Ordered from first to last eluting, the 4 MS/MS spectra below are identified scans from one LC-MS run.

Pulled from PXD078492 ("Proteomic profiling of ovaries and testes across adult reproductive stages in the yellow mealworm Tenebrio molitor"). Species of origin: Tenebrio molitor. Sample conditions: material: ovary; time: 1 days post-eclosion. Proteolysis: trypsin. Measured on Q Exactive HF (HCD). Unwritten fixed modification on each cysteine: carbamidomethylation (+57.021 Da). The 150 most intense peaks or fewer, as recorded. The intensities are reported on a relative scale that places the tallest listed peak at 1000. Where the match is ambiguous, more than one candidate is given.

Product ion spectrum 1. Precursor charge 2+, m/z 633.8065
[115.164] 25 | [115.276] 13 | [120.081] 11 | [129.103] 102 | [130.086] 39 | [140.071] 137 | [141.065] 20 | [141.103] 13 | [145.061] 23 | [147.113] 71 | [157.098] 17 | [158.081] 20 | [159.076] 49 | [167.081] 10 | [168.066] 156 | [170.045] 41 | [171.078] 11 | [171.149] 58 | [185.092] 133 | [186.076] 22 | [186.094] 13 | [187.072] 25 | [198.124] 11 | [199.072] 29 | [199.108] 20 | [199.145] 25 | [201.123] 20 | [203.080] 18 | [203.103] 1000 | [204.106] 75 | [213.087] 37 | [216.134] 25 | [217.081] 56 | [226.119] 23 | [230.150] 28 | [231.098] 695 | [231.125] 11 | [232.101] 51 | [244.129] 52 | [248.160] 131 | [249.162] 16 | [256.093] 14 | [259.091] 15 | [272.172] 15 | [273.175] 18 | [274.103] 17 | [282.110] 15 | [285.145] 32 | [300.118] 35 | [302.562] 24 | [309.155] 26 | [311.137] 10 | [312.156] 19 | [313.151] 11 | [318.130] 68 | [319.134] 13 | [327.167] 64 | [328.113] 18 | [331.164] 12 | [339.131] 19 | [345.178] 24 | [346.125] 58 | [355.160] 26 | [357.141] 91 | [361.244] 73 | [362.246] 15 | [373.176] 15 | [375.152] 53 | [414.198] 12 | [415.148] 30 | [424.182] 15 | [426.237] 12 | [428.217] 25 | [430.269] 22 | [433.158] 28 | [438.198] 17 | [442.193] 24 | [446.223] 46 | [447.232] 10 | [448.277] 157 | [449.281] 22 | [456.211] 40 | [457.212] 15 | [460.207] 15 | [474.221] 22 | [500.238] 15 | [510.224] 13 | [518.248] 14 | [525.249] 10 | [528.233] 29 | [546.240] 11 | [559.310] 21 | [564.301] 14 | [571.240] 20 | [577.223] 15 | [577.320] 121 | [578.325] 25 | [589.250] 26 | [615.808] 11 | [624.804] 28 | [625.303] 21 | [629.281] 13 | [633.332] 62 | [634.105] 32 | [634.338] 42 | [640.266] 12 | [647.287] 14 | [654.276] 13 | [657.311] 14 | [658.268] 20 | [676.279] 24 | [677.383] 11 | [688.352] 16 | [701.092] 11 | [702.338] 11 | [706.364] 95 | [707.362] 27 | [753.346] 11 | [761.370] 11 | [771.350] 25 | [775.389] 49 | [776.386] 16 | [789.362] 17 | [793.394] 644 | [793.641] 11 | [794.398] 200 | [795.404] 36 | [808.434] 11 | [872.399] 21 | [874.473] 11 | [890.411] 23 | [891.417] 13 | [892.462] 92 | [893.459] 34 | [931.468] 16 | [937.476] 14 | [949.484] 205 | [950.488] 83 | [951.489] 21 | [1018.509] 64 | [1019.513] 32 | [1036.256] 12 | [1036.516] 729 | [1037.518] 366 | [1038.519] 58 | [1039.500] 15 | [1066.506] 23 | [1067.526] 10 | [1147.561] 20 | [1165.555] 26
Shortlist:
1. TESGVSEESLTK - 99%
Mods: none | Precursor error: -0.2 ppm | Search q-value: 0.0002 | Protein: 12 kDa hemolymph protein e (Q7YWD4) | Precursor neutral mass: 1265.598 Da
Marked peaks:
mz,ion
147.113,y1
248.160,y2
361.244,y3
448.277,y4
577.320,y5
706.364,y6
793.394,y7
892.462,y8
949.484,y9
1036.516,y10
1165.555,y11
231.098,b2
318.130,b3
375.152,b4
474.221,b5
129.103,y1-H2O
130.086,y1-NH3
230.150,y2-H2O
430.269,y4-H2O
559.310,y5-H2O
688.352,y6-H2O
775.389,y7-H2O
931.468,y9-H2O
1018.509,y10-H2O
213.087,b2-H2O
300.118,b3-H2O
357.141,b4-H2O
456.211,b5-H2O
203.103,a2
446.223,a5
624.804,p-H2O++
145.061,internal SG
157.098,internal GV
199.072,internal ES-H2O
201.123,internal SL
217.081,internal ES
226.119,internal SGV-H2O
244.129,internal SGV
256.093,internal ESG-H2O
259.091,internal EE
274.103,internal ESG
328.113,internal SEE-H2O
331.164,internal SGVS
346.125,internal SEE
433.158,internal SEES
204.106,a2 isotope
232.101,b2 isotope
249.162,y2 isotope
319.134,b3 isotope
362.246,y3 isotope
449.281,y4 isotope
457.212,b5-H2O isotope
578.325,y5 isotope
625.303,p-H2O++ isotope
707.362,y6 isotope
776.386,y7-H2O isotope
794.398,y7 isotope
795.404,y7 2nd isotope
893.459,y8 isotope
950.488,y9 isotope
951.489,y9 2nd isotope
1019.513,y10-H2O isotope
1037.518,y10 isotope
1038.519,y10 2nd isotope

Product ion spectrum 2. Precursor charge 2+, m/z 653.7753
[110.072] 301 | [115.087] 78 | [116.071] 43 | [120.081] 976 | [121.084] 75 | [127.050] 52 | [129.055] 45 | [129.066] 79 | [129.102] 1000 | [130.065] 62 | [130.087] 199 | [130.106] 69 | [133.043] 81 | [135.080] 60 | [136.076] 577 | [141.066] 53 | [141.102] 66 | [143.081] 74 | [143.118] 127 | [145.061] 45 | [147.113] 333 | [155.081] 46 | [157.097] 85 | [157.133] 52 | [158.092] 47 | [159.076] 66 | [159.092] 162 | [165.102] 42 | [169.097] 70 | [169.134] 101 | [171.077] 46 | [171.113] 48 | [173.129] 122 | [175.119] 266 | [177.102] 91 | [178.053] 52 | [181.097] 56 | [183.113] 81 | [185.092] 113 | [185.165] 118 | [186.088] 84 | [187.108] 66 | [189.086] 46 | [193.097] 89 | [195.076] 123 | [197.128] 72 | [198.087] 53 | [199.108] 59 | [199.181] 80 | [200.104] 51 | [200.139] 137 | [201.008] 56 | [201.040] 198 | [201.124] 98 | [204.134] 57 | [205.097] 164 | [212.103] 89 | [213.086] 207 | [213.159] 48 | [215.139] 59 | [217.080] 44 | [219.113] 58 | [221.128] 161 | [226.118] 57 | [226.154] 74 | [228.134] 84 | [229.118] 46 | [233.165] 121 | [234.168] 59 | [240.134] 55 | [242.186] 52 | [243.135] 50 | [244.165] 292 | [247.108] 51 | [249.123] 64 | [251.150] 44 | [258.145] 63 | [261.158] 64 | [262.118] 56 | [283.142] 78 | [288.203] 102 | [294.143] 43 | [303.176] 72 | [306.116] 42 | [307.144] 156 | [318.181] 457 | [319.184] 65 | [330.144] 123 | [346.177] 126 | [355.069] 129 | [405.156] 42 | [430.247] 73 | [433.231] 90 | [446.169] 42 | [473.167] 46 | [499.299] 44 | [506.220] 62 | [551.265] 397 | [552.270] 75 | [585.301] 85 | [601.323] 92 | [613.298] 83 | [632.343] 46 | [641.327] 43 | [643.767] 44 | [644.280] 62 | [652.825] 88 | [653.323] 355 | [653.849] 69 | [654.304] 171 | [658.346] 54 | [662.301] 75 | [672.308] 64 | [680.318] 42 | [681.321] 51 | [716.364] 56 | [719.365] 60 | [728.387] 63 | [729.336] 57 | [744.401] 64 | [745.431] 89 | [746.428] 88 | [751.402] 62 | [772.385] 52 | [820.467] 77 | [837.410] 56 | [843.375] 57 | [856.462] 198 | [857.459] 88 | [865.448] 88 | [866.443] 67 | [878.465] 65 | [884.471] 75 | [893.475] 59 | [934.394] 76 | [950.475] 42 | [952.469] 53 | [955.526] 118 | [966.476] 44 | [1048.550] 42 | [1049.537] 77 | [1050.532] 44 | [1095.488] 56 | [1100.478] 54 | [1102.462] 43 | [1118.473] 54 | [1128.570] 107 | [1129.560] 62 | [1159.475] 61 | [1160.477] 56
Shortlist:
1. FGGSDYEPFCK - 99%
Mods: only the fixed ones | Precursor error: +1.9 ppm | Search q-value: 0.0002 | Protein: Spaetzle domain-containing protein (GEV33_003516, A0A8J6LF98) | Precursor neutral mass: 1305.536 Da
Marked peaks:
mz,ion
147.113,y1
307.144,y2
551.265,y4
843.375,y6
1102.462,y9
1159.475,y10
205.097,b2
262.118,b3
129.102,y1-H2O
130.087,y1-NH3
662.301,y5-H2O
446.169,b5-H2O
177.102,a2
405.156,internal PFC
120.081,Imm-F
133.043,Imm-C(cam)
136.076,Imm-Y
121.084,Imm-F isotope
130.106,y1-H2O isotope
552.270,y4 isotope
1160.477,y10 isotope

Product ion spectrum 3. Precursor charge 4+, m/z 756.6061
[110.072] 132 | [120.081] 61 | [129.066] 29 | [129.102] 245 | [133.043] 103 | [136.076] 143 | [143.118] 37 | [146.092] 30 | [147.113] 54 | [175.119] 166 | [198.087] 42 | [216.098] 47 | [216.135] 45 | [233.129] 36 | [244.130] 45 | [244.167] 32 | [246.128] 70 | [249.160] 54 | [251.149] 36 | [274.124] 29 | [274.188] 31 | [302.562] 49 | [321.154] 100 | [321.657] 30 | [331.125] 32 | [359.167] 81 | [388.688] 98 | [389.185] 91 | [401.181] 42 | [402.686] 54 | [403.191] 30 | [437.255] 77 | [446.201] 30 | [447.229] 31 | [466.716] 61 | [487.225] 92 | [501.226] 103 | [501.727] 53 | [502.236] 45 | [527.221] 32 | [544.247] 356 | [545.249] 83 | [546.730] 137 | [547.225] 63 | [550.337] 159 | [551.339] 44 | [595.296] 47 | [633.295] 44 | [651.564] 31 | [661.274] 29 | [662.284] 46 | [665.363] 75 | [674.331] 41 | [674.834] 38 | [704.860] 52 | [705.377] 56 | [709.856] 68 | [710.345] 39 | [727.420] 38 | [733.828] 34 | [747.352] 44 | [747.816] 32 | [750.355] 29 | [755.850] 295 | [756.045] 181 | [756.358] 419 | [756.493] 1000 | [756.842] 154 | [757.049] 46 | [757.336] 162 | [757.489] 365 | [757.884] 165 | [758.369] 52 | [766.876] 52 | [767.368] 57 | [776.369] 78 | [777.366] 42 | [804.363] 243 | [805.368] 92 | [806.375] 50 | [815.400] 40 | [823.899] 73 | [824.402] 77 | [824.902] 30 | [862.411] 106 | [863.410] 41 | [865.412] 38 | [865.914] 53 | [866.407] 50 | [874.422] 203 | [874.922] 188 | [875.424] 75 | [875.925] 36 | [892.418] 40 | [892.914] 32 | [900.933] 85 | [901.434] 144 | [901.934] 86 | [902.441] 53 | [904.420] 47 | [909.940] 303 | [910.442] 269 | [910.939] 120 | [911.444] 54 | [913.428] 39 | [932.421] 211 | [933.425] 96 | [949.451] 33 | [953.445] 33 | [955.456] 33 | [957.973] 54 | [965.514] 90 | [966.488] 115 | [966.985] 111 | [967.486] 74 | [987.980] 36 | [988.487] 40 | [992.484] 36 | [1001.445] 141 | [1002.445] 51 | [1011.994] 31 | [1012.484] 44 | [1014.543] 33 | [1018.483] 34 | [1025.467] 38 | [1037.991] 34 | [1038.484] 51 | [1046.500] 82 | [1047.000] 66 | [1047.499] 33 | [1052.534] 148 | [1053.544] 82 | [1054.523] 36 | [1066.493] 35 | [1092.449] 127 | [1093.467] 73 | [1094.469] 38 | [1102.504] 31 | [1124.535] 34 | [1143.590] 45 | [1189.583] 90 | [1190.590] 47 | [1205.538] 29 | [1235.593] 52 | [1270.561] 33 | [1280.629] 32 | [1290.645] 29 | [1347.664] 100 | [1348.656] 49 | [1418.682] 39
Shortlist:
1. RSDQGPYQCIATNNAGTHSSNVDIYVR - 99%
Mods: only the fixed ones | Precursor error: +0.0 ppm | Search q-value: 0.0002 | Protein: Basement membrane-specific heparan sulfate proteoglycan core protein (GEV33_012193, A0A8J6HA11) | Precursor neutral mass: 3022.395 Da
Marked peaks:
mz,ion
175.119,y1
274.188,y2
437.255,y3
550.337,y4
665.363,y5
965.514,y8
1052.534,y9
1189.583,y10
595.296,y10++
1290.645,y11
1347.664,y12
674.331,y12++
709.856,y13++
766.876,y14++
823.899,y15++
874.422,y16++
909.940,y17++
966.488,y18++
1046.500,y19++
359.167,b3
487.225,b4
544.247,b5
321.154,b6++
804.363,b7
402.686,b7++
932.421,b8
466.716,b8++
1092.449,b9
546.730,b9++
1205.538,b10
758.369,y14-NH3++
865.412,y16-H2O++
865.914,y16-NH3++
900.933,y17-H2O++
901.434,y17-NH3++
957.973,y18-NH3++
1037.991,y19-NH3++
527.221,b5-NH3
776.369,a7
129.066,internal AG
198.087,internal TN-H2O
216.098,internal TN
246.128,internal CI-CO
274.124,internal CI
331.125,internal SDQ
389.185,internal PYQ
401.181,internal ATNN
446.201,internal QGPY
110.072,Imm-H
133.043,Imm-C(cam)
136.076,Imm-Y
321.657,b6++ isotope
403.191,b7++ isotope
545.249,b5 isotope
551.339,y4 isotope
674.834,y12++ isotope
777.366,a7 isotope
805.368,b7 isotope
806.375,b7 2nd isotope
824.402,y15++ isotope
824.902,y15++ 2nd isotope
874.922,y16++ isotope
875.424,y16++ 2nd isotope
875.925,y16++ 3rd isotope
901.934,y17-NH3++ isotope
902.441,y17-NH3++ 2nd isotope
910.442,y17++ isotope
910.939,y17++ 2nd isotope
911.444,y17++ 3rd isotope
933.425,b8 isotope
966.985,y18++ isotope
967.486,y18++ 2nd isotope
1038.484,y19-NH3++ isotope
1047.000,y19++ isotope
1047.499,y19++ 2nd isotope
1053.544,y9 isotope
1190.590,y10 isotope
1348.656,y12 isotope

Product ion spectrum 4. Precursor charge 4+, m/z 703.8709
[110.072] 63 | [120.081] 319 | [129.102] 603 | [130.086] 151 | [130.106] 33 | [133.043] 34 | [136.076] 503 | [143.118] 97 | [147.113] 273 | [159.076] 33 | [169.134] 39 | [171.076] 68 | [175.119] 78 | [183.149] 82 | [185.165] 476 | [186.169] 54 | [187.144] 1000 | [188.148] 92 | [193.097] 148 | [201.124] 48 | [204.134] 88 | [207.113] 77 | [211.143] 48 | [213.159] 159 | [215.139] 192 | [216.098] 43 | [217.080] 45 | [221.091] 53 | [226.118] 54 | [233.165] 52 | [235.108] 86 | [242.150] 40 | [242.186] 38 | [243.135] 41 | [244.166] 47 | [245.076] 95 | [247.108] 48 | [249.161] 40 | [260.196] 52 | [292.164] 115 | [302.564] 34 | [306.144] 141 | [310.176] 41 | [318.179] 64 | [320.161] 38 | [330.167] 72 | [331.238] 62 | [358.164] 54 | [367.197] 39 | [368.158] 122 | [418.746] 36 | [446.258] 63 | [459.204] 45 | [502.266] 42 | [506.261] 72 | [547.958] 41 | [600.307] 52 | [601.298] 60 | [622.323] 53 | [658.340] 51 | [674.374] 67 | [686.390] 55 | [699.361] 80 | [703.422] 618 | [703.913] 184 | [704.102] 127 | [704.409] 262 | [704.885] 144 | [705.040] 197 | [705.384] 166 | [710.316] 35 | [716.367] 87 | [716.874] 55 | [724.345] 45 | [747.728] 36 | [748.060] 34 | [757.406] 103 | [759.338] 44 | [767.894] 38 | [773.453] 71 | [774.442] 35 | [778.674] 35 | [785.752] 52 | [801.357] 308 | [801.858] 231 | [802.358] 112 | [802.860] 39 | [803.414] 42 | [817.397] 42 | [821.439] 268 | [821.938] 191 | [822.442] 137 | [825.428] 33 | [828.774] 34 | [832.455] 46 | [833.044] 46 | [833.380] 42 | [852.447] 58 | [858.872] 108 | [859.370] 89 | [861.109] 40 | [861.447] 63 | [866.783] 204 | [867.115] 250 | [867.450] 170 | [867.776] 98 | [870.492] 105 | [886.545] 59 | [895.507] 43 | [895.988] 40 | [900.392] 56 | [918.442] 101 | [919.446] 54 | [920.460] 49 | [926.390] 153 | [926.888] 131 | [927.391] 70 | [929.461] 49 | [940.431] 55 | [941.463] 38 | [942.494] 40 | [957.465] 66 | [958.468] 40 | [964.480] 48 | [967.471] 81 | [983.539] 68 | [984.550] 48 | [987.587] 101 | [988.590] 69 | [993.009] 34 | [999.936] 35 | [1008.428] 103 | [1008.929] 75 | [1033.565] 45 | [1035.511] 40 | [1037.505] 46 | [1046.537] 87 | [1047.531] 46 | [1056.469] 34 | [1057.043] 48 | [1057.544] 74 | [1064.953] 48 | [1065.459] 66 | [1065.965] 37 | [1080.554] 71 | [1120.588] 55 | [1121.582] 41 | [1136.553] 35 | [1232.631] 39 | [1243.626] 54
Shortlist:
1. TIDELKNDNKPIAQSVKDEIDDAIK - 99%
Mods: none | Precursor error: +1.5 ppm | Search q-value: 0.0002 | Protein: Microtubule-associated protein Jupiter (GEV33_002597, A0A8J6LEQ0) | Precursor neutral mass: 2811.454 Da
Marked peaks:
mz,ion
147.113,y1
260.196,y2
331.238,y3
446.258,y4
674.374,y6
803.414,y7
918.442,y8
1046.537,y9
1232.631,y11
716.367,y13++
821.439,y15++
547.958,y15+++
942.494,y17++
1057.043,y19++
747.728,y20+++
866.783,y23+++
215.139,b2
330.167,b3
459.204,b4
929.461,b8
129.102,y1-H2O
130.086,y1-NH3
242.186,y2-H2O
825.428,b15-H2O++
187.144,a2
699.361,p-H2O++++
130.106,y1-H2O isotope
188.148,a2 isotope
716.874,y13++ isotope
748.060,y20+++ isotope
821.938,y15++ isotope
822.442,y15++ 2nd isotope
867.115,y23+++ isotope
867.450,y23+++ 2nd isotope
919.446,y8 isotope
1047.531,y9 isotope
1057.544,y19++ isotope